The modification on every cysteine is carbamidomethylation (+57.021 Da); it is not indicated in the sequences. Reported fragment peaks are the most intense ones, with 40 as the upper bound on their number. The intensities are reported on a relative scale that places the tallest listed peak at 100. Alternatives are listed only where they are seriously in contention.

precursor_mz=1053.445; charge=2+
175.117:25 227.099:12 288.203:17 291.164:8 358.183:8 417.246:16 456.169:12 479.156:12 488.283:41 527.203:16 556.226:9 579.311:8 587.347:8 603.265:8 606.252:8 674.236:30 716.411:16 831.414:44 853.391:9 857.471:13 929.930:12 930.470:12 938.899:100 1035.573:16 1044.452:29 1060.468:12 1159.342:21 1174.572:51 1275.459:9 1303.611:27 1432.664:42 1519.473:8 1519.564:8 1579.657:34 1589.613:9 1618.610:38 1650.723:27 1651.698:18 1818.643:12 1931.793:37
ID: DNPEAM(+15.99)EEDEVDEVAEIR
Posterior probability: 99%
Mods: oxidation on M6 | Monoisotopic mass: 2104.8743 Da | Share of listed intensity explained: 73% | Bonds covered: 12 of 17 | Observed mass: 2104.875 Da | Order taken from the database: D1-N2, P3-E4, D9-V11, D12-E13
Assigned peaks: {"y1+": 175.117, "y2+": 288.203, "y3+": 417.246, "b4+": 456.169, "y4+": 488.283, "b5+": 527.203, "y5+": 587.347, "b6+": 674.236, "y7+": 831.414, "y16++": 938.899, "precursor-H2O++": 1044.452, "y10+": 1174.572, "b11+": 1275.459, "y11+": 1303.611, "y12+": 1432.664, "b13+": 1519.564, "y13+": 1579.657, "b14+": 1618.610, "y14+": 1650.723, "b17+": 1931.793}

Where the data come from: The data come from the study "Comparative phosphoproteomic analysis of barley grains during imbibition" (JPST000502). Sample details: organism: Hordeum vulgare; strain: Golden Promise; material: embryo; extract: phosphopeptide enrichment (HAMMOC, titania). Proteins were cut into peptides with trypsin. The measurements were made on TripleTOF 5600.